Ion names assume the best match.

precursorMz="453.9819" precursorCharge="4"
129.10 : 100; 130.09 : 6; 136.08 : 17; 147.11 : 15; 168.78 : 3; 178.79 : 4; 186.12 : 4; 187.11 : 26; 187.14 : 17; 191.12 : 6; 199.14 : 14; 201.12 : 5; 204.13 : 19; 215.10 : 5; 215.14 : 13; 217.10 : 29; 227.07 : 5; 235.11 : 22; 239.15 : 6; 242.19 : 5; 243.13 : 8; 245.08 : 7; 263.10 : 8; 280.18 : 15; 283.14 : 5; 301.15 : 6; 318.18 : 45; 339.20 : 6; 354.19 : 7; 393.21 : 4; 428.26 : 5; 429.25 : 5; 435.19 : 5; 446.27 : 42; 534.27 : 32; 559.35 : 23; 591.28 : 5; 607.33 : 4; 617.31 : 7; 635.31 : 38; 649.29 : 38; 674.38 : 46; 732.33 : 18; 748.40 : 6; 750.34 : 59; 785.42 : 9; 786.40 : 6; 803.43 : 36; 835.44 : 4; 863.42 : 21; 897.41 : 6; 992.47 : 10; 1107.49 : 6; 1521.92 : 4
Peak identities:
mz,ion
129.10,y1-H2O
130.09,y1-NH3
136.08,immonium Y
147.11,y1
186.12,y2-H2O
187.11,y2-NH3
187.14,TL-CO internal
204.13,y2
215.10,DV internal
215.14,TL internal
227.07,ED-H2O internal
235.11,a2
242.19,LK internal
243.13,LE internal
245.08,ED internal
263.10,b2
280.18,y5^2+
301.15,y3-NH3
318.18,y3
393.21,y7-H2O^2+
428.26,y4-H2O
429.25,y4-NH3
446.27,y4
534.27,DVRY internal
559.35,y5
674.38,y6
785.42,y7-H2O
786.40,y7-NH3
803.43,y7
897.41,b7
Potential peptides:
  FDVRYDTLEDLKNGK 0.99
Modifications: none
Molecular formula: C80H125N21O27
Intensity explained: 64%
Bonds covered: 9 of 14
Taxon: Verticillium dahliae
Measured neutral mass: 1811.898 Da
Residues the ladder does not order: F1-D2, V3-T7

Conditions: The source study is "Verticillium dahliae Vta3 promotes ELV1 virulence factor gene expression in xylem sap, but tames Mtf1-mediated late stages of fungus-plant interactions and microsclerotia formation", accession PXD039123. The sample analysed here came from Verticillium dahliae JR2. Recorded for this sample: strain: JR2; material: mycelium; medium: potato dextrose medium; time: 5 days growth; extract: GFP-Trap pull-down eluate. The protein sample was treated with trypsin for digestion. Data acquired on Q Exactive HF. Note that fragments of known charge are reported as if singly charged.